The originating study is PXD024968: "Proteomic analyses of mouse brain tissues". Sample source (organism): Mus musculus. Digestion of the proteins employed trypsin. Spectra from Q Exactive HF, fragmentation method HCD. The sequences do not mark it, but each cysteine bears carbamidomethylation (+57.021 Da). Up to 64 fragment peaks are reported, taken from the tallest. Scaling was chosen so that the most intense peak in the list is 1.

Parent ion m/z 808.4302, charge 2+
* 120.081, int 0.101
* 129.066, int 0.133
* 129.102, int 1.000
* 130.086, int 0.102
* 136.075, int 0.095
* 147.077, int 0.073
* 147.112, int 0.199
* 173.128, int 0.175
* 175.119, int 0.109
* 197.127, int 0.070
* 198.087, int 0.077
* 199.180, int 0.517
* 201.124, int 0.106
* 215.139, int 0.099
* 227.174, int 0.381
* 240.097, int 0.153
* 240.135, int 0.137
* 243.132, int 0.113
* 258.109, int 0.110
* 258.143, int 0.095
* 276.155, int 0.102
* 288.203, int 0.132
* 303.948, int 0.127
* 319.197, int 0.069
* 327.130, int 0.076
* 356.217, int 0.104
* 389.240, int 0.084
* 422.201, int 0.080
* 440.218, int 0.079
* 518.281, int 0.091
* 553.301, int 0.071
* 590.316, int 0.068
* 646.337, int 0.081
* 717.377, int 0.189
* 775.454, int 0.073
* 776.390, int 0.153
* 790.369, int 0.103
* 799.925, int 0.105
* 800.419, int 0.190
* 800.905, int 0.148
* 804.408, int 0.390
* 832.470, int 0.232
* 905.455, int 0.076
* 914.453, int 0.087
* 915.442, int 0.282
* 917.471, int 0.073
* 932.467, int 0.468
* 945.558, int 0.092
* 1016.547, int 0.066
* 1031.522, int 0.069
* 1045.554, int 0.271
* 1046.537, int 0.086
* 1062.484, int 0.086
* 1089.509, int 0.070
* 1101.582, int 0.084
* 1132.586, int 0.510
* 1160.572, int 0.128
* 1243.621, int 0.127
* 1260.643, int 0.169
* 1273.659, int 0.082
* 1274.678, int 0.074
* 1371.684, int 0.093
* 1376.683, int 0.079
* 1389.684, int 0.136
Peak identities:
y1 +K	147.112
y2 +E	276.155
y3 +I	389.240
y4 +E	518.281
y5 +Q	646.337
y6 +A	717.377
y7 +S	804.408
y8 +Q	932.467
y9 +I	1045.554
y10 +S	1132.586
y11 +Q	1260.643
y12 +E	1389.684
b2 +LL	227.174
b3 +E	356.217
y1-18	129.102
y1-17	130.086
y2-18	258.143
y8-18	914.453
y8-17	915.442
y11-17	1243.621
y12-18	1371.684
b5-18	553.301
a2	199.180
int SI-28	173.128
int SI	201.124
int LE-28	215.139
int EQ-18	240.097
int LE	243.132
int EQ	258.109
First choice: LLEQSIQSAQEIEK
Match probability: 99%
Next best: none close
Modifications: none
Formula: C69H118N18O26
Theoretical neutral mass: 1614.8465 Da
Precursor mass error: -0.4 ppm
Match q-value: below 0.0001
From protein: Dystrophin (Dmd, P11531)
Protein positions: 1366-1379
Measured neutral mass: 1614.846 Da